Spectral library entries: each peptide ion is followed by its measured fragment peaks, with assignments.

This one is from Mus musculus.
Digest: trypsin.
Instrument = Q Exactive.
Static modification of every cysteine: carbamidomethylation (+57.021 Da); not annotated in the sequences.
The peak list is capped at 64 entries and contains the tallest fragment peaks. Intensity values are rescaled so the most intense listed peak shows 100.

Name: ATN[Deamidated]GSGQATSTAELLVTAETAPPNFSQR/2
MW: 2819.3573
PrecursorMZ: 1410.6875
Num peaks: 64
175.118 3 y(1)
244.092 2
343.160 1
390.208 3 y(3)
417.142 5
420.208 2
445.160 1
471.187 2 b(6)-18
472.204 2
488.214 3
516.210 13
521.255 5
537.275 2 y(4)
582.215 2
599.239 4 b(7)-18
600.232 2
617.251 4 b(7)
628.224 2
645.252 12
668.323 9
670.276 3 b(8)-18
688.283 2 b(8)
689.312 2
700.287 1
744.320 9
748.373 7 y(6)
753.310 3
767.390 5
771.322 4 b(9)-18
785.385 2
789.331 3 b(9)
828.400 9 y(7)-17
840.344 2
845.423 100 y(7)
858.354 2 b(10)-18
891.390 2
896.434 3
916.461 16 y(8)
959.398 2 b(11)-18
1012.428 1
1017.507 14 y(9)
1030.435 2 b(12)-18
1128.535 1 y(10)-18
1146.551 13 y(10)
1159.478 2 b(13)-18
1177.495 2 b(13)
1217.588 13 y(11)
1219.577 1
1272.577 2 b(14)-18
1274.604 2
1290.564 1
1300.641 1
1318.635 37 y(12)
1393.624 2
1403.662 2 b(15)
1417.703 17 y(13)
1419.689 1
1530.782 13 y(14)
1643.866 6 y(15)
1772.907 2 y(16)
1773.923 3 y(16)+i
1843.952 4 y(17)
2031.019 1
2031.987 2
P(correct): 0.95

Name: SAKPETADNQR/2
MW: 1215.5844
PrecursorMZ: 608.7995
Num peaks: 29
129.102 49
131.081 2 a(2)
175.119 4 y(1)
200.139 2 internal AK
215.645 1
227.102 3 internal PE
344.899 1
352.314 1
356.914 2
358.909 3
393.119 2
417.222 7 y(3)
418.216 1
429.219 2
434.926 6
464.233 2
464.713 4
513.347 2
514.212 2 internal PETAD
532.250 2 y(4)
603.280 3 y(5)
704.334 12 y(6)
705.326 3
833.375 5 y(7)
834.353 2
913.403 4 y(8)-17
930.424 100 y(8)
1048.737 3
1058.521 11 y(9)
P(correct): 0.99